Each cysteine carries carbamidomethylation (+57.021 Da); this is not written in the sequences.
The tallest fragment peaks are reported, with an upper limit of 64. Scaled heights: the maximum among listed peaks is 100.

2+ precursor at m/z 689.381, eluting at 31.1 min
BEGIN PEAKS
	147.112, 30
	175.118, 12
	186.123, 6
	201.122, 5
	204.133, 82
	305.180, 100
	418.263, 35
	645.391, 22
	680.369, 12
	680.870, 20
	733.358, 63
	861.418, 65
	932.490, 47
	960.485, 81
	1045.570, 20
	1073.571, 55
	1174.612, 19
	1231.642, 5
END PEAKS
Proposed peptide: LRNAYDAGVLTGK (99%)
Mods: none; Molecular formula: C60H100N18O19; Matched intensity: 94%; Bond coverage: 6 of 12; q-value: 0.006; Observed mass: 1376.747 Da; Order taken from the database: L1-D6, A7-G8
Assigned peaks: [(147.11, "y1+"), (186.12, "y2-H2O+"), (204.13, "y2+"), (305.18, "y3+"), (418.26, "y4+"), (645.39, "y7+"), (680.37, "prec-H2O++"), (733.36, "b6+"), (861.42, "b8+"), (932.49, "a9+"), (960.49, "b9+"), (1045.57, "a10+"), (1073.57, "b10+"), (1174.61, "b11+"), (1231.64, "b12+")]

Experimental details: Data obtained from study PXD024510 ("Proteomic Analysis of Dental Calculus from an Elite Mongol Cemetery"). Sample conditions: organism: Homo sapiens; material: dental calculus (archaeological); extract: SP3 protein extraction, trypsin digest. Protein digestion was performed with trypsin. The experiment used Q Exactive as its mass spectrometer.